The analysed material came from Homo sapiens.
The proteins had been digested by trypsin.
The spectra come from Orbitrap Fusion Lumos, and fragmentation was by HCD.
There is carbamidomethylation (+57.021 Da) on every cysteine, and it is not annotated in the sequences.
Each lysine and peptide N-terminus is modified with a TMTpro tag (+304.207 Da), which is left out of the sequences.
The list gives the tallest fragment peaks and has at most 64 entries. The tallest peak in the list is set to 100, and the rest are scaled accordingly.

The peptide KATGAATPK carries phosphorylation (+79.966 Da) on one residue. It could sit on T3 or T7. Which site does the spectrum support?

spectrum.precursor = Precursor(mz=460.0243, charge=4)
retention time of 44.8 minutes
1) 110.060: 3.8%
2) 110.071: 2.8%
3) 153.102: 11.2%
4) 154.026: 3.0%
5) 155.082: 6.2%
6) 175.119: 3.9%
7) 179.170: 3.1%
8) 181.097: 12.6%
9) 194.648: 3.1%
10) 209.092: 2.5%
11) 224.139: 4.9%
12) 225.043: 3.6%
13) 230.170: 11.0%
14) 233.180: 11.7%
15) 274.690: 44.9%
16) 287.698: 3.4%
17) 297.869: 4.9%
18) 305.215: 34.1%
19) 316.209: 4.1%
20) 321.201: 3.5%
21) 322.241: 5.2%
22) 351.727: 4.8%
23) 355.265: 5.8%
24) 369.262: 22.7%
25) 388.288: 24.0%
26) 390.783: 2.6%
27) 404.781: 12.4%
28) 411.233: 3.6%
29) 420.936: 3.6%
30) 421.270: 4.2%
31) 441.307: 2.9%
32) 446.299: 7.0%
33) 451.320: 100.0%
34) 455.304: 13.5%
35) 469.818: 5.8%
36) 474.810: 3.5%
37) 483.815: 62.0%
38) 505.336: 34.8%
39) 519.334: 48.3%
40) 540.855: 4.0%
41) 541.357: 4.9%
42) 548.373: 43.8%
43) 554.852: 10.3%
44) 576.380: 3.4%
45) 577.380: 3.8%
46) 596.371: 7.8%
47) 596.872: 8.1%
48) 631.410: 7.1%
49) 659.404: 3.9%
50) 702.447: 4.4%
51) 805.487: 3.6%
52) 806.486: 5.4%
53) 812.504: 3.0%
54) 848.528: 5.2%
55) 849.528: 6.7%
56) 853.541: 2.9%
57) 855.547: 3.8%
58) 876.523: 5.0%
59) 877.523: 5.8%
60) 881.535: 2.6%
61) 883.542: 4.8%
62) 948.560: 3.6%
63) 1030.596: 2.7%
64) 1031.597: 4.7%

Supporting ion data: b3++ at 455.304, b4++ at 483.815 and b5++ at 519.334. Fit: T7, not T3. The site is T7, and the peptide is written KATGAAT(ph)PK.

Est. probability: 0.99
Interpreted peaks: y2++ = 274.690, whole tag = 305.215, y3-H3PO4++ = 316.209, y4-H3PO4++ = 351.727, b1++ = 369.262, b2++ = 404.781, b3-H2O++ = 446.299, y1 = 451.320, b3++ = 455.304, b4-H2O++ = 474.810, b4++ = 483.815, b5++ = 519.334, y2 = 548.373, b6++ = 554.852, b7-H3PO4++ = 596.371, b7-H3PO4++ M+1 = 596.872, y3-H3PO4 = 631.410, y4-H3PO4 = 702.447